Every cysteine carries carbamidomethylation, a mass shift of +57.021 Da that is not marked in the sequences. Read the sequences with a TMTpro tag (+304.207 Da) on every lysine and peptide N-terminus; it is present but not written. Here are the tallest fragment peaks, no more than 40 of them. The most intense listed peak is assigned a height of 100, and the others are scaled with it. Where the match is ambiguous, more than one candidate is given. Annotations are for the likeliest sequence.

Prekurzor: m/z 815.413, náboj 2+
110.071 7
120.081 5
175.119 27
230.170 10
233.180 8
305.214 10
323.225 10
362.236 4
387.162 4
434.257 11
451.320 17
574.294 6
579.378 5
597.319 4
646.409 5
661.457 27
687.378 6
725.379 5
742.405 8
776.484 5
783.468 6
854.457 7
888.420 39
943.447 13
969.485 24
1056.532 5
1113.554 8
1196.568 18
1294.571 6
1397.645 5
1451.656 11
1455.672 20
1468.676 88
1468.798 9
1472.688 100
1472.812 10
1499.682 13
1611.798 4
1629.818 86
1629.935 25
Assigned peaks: 1629.82 -> p; 888.42 -> y7-NH3; 175.12 -> y1; 1196.57 -> y9; 943.45 -> b4; 434.26 -> b1; 305.21 -> intact tag; 1113.55 -> b6; 574.29 -> y5; 687.38 -> y6; 1056.53 -> b5; 725.38 -> b3; 387.16 -> y3-NH3; 597.32 -> b2
Potential peptides:
1. EYQW[Dioxidation]IGLNDR, 90%
Modifications: dioxidation on W4
Monoisotopic mass: 1628.8119 Da
Bond coverage: 7 of 9
From protein: Brevican core protein (Bcan, P55068)
Residues: 717-726
Residues the ladder does not order: L7-D9

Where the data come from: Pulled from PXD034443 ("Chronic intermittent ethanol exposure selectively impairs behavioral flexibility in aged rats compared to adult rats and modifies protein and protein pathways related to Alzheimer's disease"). This one is from Rattus norvegicus. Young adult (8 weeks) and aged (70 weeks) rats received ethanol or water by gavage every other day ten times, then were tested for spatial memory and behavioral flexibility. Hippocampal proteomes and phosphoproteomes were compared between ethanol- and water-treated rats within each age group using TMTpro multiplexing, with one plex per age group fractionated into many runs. Recorded for this sample: material: hippocampus; time: aged (70 weeks old at start); tmt mix: ethanol gavage and water gavage rats; fraction: 24. The proteins underwent trypsin digestion. Mass spectrometer: Q Exactive HF.